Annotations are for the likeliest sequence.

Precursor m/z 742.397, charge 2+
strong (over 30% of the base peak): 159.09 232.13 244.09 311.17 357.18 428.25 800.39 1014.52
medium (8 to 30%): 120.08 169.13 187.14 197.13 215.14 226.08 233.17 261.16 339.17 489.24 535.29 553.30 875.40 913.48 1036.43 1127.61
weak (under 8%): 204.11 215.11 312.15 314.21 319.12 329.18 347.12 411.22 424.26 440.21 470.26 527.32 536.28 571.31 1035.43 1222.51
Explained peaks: {"internal PV-CO": 169.13, "internal IT-CO": 187.14, "internal PV": 197.13, "internal VD": 215.11, "internal IT": 215.14, "b2-H2O": 226.08, "b2": 244.09, "a3": 329.18, "b3-H2O": 339.17, "b3": 357.18, "b4": 470.26, "y4": 489.24, "b5-H2O": 553.30, "b5": 571.31, "y7": 800.39, "y8": 913.48, "y9": 1014.52, "y10": 1127.61}
Possible sequences:
- ENLITIPVDENAR, secure, 99%
Mods: none; Molecular formula: C63H106N18O23; Bond coverage: 6 of 12; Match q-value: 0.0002; From protein: Uncharacterized protein (NEMVEDRAFT_v1g70038, A7S7J2); Taxon: Nematostella vectensis; Stretches of unproven order: E1-N2, P7-D9, E10-R13

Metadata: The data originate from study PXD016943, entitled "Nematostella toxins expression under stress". This one is from Nematostella vectensis. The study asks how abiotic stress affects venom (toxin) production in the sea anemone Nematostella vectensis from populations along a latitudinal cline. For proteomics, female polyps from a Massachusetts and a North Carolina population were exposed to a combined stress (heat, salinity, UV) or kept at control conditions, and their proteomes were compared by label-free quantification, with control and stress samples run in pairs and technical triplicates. Conditions of this sample: material: whole polyps (3 females pooled); strain: North Carolina population; treatment: control (20 °C, normal conditions). The sample was digested using trypsin. Note that the data were acquired on Q Exactive with HCD fragmentation.